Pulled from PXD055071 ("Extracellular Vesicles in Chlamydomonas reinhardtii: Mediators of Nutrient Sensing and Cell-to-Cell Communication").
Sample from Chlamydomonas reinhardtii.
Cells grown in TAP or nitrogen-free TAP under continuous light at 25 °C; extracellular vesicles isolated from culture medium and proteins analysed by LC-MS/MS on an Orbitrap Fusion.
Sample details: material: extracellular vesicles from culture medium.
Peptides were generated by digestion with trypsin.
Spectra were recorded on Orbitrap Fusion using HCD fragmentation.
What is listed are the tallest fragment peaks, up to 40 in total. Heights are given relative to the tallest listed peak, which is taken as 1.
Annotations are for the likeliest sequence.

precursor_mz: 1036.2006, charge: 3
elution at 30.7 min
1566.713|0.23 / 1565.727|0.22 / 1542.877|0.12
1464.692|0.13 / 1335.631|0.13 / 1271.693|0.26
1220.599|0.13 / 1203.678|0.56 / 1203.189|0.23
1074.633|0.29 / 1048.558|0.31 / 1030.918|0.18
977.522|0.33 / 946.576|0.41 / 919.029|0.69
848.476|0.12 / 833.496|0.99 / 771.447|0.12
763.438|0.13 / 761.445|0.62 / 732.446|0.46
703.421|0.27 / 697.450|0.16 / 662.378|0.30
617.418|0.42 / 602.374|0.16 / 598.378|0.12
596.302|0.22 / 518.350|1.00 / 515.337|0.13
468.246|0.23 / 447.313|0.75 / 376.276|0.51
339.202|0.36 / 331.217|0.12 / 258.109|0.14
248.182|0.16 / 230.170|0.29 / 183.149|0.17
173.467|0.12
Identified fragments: 518.350 y3 | 833.496 y6 | 447.313 y2 | 761.445 b5 | 1203.678 y9 | 376.276 y1 | 732.446 y5 | 617.418 y4 | 946.576 y7 | 339.202 internal PLQ | 977.522 b7 | 1048.558 b8 | 662.378 b4 | 230.170 tag ion | 1074.633 y8 | 468.246 internal PLQE | 596.302 internal PLQEQ | 1565.727 b13 | 697.450 b5-CH4SO | 258.109 internal QE | 1464.692 b12 | 1335.631 b11 | 1220.599 b10 | 331.217 b1 | 848.476 b6 | 771.447 y12^2 | 598.378 b4-CH4SO
Plausible peptides: {"[+229.1629]-TM[+15.9949]ALVSEAGDDETPLQEQLTDVAAK[+229.1629]": 0.99}
PTMs: a TMT 6/10/11-plex tag on the N-terminus, oxidation on M2 and a TMT 6/10/11-plex tag on K25
Molecular formula: C126[13C]8H222N30[15N]2O49S
Calculated mass: 3105.5793 Da
Bond coverage: 19 of 24
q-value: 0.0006